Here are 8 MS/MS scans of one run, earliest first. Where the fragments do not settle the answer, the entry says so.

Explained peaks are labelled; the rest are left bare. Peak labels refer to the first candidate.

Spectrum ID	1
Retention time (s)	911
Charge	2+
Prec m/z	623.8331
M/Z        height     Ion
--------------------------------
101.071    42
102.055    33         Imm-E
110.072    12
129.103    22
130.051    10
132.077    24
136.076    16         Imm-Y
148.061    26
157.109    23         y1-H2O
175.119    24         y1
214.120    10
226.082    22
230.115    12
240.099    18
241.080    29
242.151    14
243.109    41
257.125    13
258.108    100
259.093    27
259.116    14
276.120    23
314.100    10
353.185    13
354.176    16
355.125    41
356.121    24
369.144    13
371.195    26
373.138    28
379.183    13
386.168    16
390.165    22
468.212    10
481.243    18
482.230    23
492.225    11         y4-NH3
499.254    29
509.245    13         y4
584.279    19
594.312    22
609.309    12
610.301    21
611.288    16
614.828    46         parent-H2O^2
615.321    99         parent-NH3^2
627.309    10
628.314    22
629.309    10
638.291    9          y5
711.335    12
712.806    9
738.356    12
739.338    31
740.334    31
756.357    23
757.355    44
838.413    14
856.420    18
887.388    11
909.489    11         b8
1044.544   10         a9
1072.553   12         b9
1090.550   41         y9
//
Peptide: RPILEENGYR
Certainty: likely, 80%

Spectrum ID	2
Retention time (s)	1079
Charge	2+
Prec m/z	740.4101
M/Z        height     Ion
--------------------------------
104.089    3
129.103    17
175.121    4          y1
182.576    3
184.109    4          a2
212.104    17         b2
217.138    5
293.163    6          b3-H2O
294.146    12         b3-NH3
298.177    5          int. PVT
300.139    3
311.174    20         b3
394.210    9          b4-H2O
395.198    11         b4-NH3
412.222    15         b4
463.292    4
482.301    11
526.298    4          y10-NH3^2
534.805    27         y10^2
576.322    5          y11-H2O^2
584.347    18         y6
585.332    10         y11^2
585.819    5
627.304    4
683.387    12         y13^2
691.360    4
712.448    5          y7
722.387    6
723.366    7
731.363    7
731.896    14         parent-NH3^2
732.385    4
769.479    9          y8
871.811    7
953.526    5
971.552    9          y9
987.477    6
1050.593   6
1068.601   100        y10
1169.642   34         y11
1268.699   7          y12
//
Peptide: NPVTPW[+15.9949]GKPALGAR
Certainty: likely, 75%

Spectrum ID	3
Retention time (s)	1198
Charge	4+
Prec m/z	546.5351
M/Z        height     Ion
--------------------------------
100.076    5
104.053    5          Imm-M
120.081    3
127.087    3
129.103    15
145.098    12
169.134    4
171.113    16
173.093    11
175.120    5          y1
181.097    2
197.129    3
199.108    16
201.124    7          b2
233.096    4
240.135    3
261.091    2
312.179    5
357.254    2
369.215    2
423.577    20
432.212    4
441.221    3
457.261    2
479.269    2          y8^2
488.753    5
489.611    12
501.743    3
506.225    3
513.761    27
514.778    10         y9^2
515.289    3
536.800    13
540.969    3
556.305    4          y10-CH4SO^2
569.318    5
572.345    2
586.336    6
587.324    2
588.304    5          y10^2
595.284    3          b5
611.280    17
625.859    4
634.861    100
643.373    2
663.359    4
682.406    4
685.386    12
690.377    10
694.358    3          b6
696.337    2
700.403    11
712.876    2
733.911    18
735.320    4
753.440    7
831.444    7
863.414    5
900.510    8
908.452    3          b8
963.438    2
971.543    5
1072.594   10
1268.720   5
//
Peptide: LSHQEVVDVM[+15.9949]AENVGNLRR isolated at M+1
Certainty: probable, 90%
Theoretical neutral mass: 2181.0960 Da

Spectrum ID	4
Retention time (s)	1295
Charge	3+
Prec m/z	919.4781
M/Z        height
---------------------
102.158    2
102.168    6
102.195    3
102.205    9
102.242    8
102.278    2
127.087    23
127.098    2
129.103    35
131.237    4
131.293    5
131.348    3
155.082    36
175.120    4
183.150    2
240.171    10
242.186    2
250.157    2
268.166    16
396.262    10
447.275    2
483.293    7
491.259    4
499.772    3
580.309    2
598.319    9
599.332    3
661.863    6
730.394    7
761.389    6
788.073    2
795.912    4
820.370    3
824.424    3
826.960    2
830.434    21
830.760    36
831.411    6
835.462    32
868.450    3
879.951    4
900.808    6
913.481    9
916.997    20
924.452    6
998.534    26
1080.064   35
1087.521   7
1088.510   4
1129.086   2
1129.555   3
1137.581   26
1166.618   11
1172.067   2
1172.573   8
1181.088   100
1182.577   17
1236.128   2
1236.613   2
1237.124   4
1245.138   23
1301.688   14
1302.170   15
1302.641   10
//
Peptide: unidentified

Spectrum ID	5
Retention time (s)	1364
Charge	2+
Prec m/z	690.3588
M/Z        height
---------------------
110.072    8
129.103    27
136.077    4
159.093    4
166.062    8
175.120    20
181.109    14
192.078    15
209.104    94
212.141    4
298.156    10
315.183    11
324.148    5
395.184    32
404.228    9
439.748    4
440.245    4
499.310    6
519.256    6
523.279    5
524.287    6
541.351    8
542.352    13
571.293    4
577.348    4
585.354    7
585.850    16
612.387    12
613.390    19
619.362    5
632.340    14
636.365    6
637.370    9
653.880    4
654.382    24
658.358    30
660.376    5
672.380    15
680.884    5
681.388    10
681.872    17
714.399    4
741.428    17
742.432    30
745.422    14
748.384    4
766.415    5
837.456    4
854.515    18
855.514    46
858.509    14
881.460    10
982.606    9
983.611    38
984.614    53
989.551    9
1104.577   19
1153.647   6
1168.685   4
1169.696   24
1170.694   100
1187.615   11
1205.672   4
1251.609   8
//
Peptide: no reliable match

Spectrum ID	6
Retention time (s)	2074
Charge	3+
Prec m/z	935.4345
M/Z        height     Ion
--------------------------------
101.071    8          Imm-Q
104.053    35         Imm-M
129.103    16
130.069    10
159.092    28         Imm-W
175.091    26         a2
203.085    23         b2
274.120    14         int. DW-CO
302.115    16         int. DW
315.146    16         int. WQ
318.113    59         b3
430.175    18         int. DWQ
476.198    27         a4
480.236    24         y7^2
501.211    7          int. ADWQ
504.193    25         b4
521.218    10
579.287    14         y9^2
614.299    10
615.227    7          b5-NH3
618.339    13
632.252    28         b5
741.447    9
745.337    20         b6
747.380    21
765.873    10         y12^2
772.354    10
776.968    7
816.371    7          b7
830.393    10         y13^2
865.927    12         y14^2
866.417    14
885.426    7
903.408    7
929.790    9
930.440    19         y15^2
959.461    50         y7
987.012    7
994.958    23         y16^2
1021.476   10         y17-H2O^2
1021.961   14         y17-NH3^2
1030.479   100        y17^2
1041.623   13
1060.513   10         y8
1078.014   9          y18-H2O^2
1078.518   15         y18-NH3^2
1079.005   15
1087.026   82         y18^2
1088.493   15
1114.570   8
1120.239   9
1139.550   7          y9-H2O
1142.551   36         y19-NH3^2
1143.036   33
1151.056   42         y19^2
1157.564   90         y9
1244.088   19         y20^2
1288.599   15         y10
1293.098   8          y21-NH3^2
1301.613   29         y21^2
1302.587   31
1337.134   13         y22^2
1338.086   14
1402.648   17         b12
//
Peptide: MADWQIAEEAEKNMPTP[+15.9949]GE[+14.0157]WRER
Certainty: possible, 60%
Other possibilities: MADWQIAEEAEKNMPTPGE[+14.0157]W[+15.9949]RER - unlikely, 30%

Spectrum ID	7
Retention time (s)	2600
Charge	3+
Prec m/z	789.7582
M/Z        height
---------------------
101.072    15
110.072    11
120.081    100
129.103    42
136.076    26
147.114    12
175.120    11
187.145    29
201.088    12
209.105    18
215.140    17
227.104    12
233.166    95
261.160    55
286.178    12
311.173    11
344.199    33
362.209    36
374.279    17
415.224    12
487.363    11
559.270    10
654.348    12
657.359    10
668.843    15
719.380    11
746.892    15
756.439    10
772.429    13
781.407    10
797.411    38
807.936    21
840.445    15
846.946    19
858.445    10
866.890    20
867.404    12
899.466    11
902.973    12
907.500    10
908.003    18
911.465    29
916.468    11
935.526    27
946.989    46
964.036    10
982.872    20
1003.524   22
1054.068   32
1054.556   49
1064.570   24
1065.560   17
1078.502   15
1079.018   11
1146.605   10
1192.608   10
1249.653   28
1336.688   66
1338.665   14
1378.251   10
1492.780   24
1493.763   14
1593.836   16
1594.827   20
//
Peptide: unidentified

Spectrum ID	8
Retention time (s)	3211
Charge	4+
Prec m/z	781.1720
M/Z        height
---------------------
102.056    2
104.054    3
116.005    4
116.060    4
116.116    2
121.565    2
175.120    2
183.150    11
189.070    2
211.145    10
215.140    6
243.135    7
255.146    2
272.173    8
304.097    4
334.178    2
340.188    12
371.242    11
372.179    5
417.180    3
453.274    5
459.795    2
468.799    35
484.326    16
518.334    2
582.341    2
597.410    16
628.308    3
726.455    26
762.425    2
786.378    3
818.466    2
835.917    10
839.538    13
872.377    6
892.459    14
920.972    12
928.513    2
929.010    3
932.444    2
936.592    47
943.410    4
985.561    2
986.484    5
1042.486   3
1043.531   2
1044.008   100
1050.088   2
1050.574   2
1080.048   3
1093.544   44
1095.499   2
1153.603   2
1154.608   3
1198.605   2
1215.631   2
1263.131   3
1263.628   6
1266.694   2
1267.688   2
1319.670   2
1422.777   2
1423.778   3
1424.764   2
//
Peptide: none found

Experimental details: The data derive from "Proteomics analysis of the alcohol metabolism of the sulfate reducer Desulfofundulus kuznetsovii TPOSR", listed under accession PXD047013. Source organism: Desulfofundulus sp. TPOSR. Digestion: trypsin. Acquisition: HCD on Orbitrap Exploris 480.